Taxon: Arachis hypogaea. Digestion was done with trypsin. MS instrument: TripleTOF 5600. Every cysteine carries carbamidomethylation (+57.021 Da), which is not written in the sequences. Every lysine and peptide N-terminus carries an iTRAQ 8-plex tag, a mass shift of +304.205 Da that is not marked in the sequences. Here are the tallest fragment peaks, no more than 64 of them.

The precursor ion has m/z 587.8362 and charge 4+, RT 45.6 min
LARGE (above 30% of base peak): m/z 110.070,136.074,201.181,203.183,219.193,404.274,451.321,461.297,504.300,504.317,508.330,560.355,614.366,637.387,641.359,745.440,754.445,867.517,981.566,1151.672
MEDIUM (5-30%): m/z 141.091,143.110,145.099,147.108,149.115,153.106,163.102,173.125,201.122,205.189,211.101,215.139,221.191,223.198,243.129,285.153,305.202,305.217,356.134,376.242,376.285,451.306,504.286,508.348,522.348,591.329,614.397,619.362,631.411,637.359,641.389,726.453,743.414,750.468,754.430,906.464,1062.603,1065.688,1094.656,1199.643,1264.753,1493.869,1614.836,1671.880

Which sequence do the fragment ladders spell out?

The precursor, m/z 587.8362 with charge state 4+, has neutral mass 2347.316 Da.

y-ion ladder, read starting at the C-terminus, from H2O plus a proton (19.018):
y1 451.321: +432.303 = K(+304.21)
y2 614.366: +163.045 = Y
y3 743.414: +129.048 = E
Beyond the last y ion, up to the whole peptide (MH+): 1604.91 = an unassigned stretch

Series: b; read from: N-terminus; start: a proton (1.007):
b1 376.242: +375.235 = A with the terminal +304.21
b2 504.300: +128.058 = Q
b3 641.359: +137.059 = H
b4 754.445: +113.086 = L/I
b5 867.517: +113.072 = L/I
b6 981.566: +114.049 = N
b7 1094.656: +113.090 = L/I
b8 1151.672: +57.016 = G
b9 1264.753: +113.081 = L/I

From b 1264.753, y 743.414 and the neutral mass: 341.16 = an unassigned stretch

Combined: AQHLLNLGL<gap 341.16>EYK. These steps give only the mass of each gap. Leu and Ile weigh the same, so both are written L.

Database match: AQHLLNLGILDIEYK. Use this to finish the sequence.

Gap 341.16 -> LDI (341.195)
Whole peptide: calculated 2347.372 Da, measured 2347.316.

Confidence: secure
Assignments:
110.070	Imm-H
136.074	Imm-Y
285.153	int. NLG
376.242	b1
451.321	y1
504.300	b2
614.366	y2
641.359	b3
726.453	a4
743.414	y3
754.445	b4
867.517	b5
981.566	b6
1094.656	b7
1151.672	b8
1264.753	b9